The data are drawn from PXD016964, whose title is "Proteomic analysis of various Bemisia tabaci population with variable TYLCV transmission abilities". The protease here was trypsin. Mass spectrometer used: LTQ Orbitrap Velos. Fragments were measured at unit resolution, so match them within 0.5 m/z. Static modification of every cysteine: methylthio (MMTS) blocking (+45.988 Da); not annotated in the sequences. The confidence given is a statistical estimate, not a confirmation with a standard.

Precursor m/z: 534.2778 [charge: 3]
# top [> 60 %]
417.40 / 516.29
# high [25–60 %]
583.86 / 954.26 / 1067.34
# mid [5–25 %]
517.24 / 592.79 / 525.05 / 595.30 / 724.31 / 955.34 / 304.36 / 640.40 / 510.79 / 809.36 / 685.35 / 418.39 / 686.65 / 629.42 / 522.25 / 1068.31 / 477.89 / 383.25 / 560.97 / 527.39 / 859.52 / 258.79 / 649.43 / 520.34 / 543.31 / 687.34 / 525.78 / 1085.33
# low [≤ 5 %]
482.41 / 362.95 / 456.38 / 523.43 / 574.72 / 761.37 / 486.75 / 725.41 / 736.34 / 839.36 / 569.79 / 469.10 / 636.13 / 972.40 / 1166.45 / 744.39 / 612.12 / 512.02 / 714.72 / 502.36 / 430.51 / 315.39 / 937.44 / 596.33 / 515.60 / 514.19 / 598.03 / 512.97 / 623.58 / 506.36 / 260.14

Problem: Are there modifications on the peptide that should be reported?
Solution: Negative.

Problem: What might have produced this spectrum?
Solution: EVDRLEDDLVLER [99%]

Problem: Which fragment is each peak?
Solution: 304.36 -> y2, 417.40 -> y3, 418.39 -> y3 isotope, 430.51 -> y7++, 477.89 -> b8-H2O++, 482.41 -> b4-H2O, 516.29 -> y4, 517.24 -> y4 isotope, 583.86 -> b10-H2O++, 592.79 -> b10++, 595.30 -> b5-H2O, 629.42 -> y5 or y10++, 640.40 -> b11-H2O++, 649.43 -> b11++, 744.39 -> y6, 859.52 -> y7, 972.40 -> b8

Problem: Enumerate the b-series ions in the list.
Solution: b8, b10 and b11.